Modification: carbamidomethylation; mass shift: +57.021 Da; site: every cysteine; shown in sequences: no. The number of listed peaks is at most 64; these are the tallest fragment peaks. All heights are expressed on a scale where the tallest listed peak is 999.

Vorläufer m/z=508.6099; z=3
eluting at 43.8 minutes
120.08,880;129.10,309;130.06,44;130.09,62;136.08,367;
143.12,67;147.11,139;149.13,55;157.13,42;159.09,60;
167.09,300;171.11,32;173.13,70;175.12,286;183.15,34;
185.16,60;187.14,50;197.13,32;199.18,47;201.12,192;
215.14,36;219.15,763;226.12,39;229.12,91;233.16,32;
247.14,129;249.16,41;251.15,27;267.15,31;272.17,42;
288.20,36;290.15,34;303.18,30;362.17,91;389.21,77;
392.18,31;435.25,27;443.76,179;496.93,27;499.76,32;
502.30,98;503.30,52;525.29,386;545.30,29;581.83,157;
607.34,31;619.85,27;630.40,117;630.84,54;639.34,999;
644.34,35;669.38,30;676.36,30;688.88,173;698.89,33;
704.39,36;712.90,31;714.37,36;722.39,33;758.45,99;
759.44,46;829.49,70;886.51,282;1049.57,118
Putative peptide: FVDLYGAQKIVDR
Confidence: 99%
Molecular formula: C70H110N18O20 | Calculated monoisotopic mass: 1522.8144 Da | Intensity explained: 70% | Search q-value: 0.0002 | Source protein: Trifunctional enzyme subunit alpha, mitochondrial (HADHA, P40939) | Observed mass: 1522.808 Da | Residues the ladder does not order: Q8-K9
Fragment annotation: 120.08 imm F, 136.08 imm Y, 175.12 y1, 201.12 internal DL-CO, 219.15 a2, 229.12 internal DL, 247.14 b2, 290.15 y2, 362.17 b3, 389.21 y3, 392.18 internal DLY, 435.25 y8-NH3++, 443.76 y8++, 502.30 y4, 525.29 y9++, 581.83 y10++, 630.84 y11-NH3++, 639.34 y11++, 688.88 y12++, 758.45 y6, 829.49 y7, 886.51 y8, 1049.57 y9

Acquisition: Sample origin: Homo sapiens. Digested with trypsin. Tandem mass spectra were obtained on Orbitrap Fusion Lumos by means of HCD fragmentation.